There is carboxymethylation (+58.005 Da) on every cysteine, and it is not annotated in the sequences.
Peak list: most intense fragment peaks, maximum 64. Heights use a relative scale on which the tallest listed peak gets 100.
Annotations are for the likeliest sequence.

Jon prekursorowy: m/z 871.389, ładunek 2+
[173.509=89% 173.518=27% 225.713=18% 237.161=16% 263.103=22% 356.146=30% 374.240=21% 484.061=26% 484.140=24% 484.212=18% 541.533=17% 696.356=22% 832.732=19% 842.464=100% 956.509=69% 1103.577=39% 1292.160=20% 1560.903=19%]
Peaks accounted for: y3 +QVK 374.240, y7 842.464, y8 +N 956.509, y9 +F 1103.577, b2 +FD 263.103, PEE internal 356.146, PEEIQV internal 696.356
Call: FDCSQFNPEEIQVK
ID confidence: very likely, 90%
PTMs: only the fixed ones; Chemical formula: C76H112N18O27S; Intensity explained: 51%; Taxon: Mytilus edulis; Residues whose order the peaks leave open: F1-D2, C3-Q5, P8-I11, Q12-K14

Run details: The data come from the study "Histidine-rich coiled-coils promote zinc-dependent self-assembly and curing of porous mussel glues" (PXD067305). The origin of the sample is Mytilus edulis. Proteolysis: trypsin. Analysis was carried out on Orbitrap Fusion.